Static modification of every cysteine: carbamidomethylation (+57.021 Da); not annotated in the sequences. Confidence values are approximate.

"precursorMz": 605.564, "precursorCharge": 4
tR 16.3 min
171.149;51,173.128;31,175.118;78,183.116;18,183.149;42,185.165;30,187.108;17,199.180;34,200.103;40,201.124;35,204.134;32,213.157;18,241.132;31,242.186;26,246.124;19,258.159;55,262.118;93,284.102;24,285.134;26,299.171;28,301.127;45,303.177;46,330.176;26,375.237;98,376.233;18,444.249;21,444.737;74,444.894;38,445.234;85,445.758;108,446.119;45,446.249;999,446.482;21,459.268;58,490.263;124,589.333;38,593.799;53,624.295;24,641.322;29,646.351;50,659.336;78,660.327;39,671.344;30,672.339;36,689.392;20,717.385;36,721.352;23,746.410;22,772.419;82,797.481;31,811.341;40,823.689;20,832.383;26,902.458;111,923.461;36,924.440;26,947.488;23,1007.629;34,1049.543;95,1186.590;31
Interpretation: IKGDTGSLVAQYHFGQAGVDSLR [very high, 99%]
PTMs: none
Chemical formula: C106H167N31O34
Calculated monoisotopic mass: 2418.2292 Da
Backbone bonds with an ion: 12 of 22
Neutral mass: 2418.227 Da
Fragment assignments:
490.263: y4
902.458: y9
375.237: y3
1049.543: y10
772.419: b8
659.336: b7
175.118: y1
593.799: y11^2
646.351: y6
589.333: y5
717.385: y7
1186.590: y11
641.322: b7-H2O
299.171: VAQ internal
330.176: b7^2
242.186: b2

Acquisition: Proteins were cut into peptides with trypsin. Instrument and fragmentation method: Q Exactive, HCD.